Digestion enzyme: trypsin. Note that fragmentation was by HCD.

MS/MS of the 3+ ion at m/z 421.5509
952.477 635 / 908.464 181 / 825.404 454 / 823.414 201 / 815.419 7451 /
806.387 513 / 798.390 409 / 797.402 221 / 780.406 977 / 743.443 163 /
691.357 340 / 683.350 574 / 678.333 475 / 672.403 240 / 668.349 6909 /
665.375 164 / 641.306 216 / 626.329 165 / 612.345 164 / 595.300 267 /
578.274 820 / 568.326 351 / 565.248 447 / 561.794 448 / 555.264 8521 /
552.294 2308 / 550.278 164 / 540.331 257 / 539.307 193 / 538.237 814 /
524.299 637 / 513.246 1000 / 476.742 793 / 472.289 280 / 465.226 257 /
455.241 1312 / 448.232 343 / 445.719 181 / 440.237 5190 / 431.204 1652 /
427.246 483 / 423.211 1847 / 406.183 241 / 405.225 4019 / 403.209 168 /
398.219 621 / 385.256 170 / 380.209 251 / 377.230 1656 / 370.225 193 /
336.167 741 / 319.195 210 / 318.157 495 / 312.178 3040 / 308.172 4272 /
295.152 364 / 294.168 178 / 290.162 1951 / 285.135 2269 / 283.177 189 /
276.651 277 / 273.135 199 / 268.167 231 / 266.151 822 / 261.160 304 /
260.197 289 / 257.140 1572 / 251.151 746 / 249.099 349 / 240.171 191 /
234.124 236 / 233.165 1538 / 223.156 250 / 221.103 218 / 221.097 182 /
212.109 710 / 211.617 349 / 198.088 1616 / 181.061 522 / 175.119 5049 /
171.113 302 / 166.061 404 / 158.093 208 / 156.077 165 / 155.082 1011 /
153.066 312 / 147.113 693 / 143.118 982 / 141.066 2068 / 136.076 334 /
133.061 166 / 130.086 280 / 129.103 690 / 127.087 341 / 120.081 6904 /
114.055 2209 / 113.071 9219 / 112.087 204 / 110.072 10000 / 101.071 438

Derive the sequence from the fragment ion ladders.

From precursor m/z 421.5509 and charge 3+, the neutral mass comes to 1261.631 Da.

y series read C-terminus first; origin at water plus a proton (19.018):
y1 175.119: +156.101 = R
y2 312.178: +137.059 = H
y3 440.237: +128.059 = Q
y4 555.264: +115.027 = D
y5 668.349: +113.085 = L/I
y6 815.419: +147.070 = F
y7 952.477: +137.058 = H
From the last y ion up to MH+: 310.16 = a stretch of undetermined residues

From the N-terminus, the b series, with one proton (1.007) as its origin:
b1 141.066: +140.059 = P with the terminal +43.01
b2 198.088: +57.022 = G
b4 448.232: +250.144 = maybe H + L/I; order not shown
b5 595.300: +147.068 = F
b7 823.414: +228.114 = maybe D + L/I, or E + V; order not shown
Between the last b ion and the whole peptide (MH+ - H2O): 421.21 = a stretch of undetermined residues

Between the cleavages of b 198.088 and y 952.477, by the precursor mass: 113.08 = L/I

[Carbamyl]-PGLHFIDQHR, calculated mass 1261.632 Da, is the peptide that was matched. The masses do not tell L from I, so that choice is not read from the ladders.

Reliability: 0.99
Peak annotations:
ion	m/z
y1	175.119
y2	312.178
y3	440.237
y4	555.264
y5	668.349
y6	815.419
y7	952.477
y7++	476.742
y9++	561.794
b1	141.066
b2	198.088
b4	448.232
b5	595.300
b7	823.414
y1-NH3	158.093
y2-H2O	294.168
y2-NH3	295.152
y3-NH3	423.211
y3-NH3++	212.109
y4-NH3	538.237
y6-H2O	797.402
y6-NH3	798.390
a1	113.071
a3	283.177
internal GL-CO	143.118
internal GL	171.113
internal LH-CO	223.156
internal FI-CO	233.165
internal LH	251.151
internal HF-CO	257.140
internal FI	261.160
internal HF	285.135
internal GLH	308.172
internal LHF	398.219
internal GLHF	455.241
internal HFID	513.246
imm. Q	101.071
imm. H	110.072
imm. R-NH3	112.087
imm. F	120.081